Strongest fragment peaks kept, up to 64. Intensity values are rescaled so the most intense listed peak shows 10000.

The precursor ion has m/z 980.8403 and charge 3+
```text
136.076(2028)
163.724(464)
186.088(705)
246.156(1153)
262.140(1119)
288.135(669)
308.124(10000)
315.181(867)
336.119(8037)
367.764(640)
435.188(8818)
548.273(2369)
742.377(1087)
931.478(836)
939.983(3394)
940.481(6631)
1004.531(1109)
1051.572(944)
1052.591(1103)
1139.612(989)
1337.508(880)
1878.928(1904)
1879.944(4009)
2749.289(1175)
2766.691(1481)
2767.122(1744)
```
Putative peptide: (+57.02)-DYVIVTWKPPNTTTESPVIGYFIDK
Confidence: 35%
Could also be: none of these [65%]
Measured neutral mass: 2939.499 Da
What each peak is: immonium Y = 136.076, y2 = 262.140, int TW = 288.135, a2 = 308.124, int WK = 315.181, b2 = 336.119, b3 = 435.188, b4 = 548.273, y6 = 742.377, y17 2+ = 939.983, y17 2+ isotope = 940.481

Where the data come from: Source species: Mus musculus. Conditions of this sample: material: soleus muscle fiber sarcoplasm, laser-microdissected; extract: tryptic digest. Digest: trypsin. MS used: Q Exactive.